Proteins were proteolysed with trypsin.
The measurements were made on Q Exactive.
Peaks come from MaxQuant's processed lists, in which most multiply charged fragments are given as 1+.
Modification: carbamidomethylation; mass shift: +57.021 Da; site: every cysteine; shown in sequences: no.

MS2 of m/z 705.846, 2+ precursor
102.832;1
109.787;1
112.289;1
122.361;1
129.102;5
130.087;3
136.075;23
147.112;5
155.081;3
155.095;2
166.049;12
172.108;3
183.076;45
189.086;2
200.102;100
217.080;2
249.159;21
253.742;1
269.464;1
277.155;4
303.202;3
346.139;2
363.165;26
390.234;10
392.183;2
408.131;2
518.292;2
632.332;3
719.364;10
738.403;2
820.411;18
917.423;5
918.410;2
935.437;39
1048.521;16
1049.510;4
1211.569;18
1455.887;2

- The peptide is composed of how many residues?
  Residues: 13.

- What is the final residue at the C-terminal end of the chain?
  K, that is, lysine.

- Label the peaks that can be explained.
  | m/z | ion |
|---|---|
| 200.102 | b(2) |
| 183.076 | b(2)-NH3 |
| 935.437 | y(9) |
| 363.165 | b(3) |
| 136.075 | immonium Y |
| 249.159 | internal YI-CO |
| 820.411 | y(8) |
| 1048.521 | y(10) |
| 390.234 | y(4) |
| 719.364 | y(7) |
| 917.423 | y(9)-H2O |
| 129.102 | y(1)-H2O |
| 147.112 | y(1) |
| 277.155 | internal YI |
| 130.087 | y(1)-NH3 |
| 172.108 | a(2) |
| 303.202 | y(3) |
| 632.332 | y(6) |
| 189.086 | internal TS |
| 217.080 | internal DT |
| 518.292 | y(5) |
| 918.410 | y(9)-NH3 |
| 392.183 | internal YID |
| 346.139 | b(3)-NH3 |

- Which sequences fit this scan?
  {"AQYIDTSNQSGVK": "99%"}

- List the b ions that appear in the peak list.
  b2 and b3.

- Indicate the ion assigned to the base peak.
  m/z 200.102 represents b(2), namely the first 2 residues (AQ), charge 1+.

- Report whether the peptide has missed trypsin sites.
  Zero missed sites.